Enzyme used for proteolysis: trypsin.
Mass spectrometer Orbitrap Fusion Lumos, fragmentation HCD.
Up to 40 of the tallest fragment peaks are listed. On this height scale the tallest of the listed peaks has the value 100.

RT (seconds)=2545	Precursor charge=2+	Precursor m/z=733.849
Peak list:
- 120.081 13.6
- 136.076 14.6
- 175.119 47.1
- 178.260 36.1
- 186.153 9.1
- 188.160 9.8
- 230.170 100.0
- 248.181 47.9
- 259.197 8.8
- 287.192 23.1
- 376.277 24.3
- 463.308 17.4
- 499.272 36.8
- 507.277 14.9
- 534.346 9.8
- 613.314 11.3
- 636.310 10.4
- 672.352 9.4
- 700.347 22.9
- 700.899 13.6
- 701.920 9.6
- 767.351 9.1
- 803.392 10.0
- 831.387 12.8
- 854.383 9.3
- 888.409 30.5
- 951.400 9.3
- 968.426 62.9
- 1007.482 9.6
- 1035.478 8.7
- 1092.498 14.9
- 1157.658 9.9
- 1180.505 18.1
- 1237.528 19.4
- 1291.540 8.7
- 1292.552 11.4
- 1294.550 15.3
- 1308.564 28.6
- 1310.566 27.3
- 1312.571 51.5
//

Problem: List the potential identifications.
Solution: [+229.1629]-GPDNSMGFGAER (confidence 99%)

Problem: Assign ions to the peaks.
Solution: 175.119 y1; 636.310 y6; 767.351 y7; 854.383 y8; 968.426 y9; 1180.505 y11; 287.192 b1; 499.272 b3; 613.314 b4; 700.347 b5; 831.387 b6; 888.409 b7; 1035.478 b8; 1092.498 b9; 951.400 y9-NH3; 259.197 a1; 672.352 a5; 803.392 a6; 1007.482 a8; 120.081 imm F; 230.170 intact tag

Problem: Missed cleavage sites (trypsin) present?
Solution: No, none.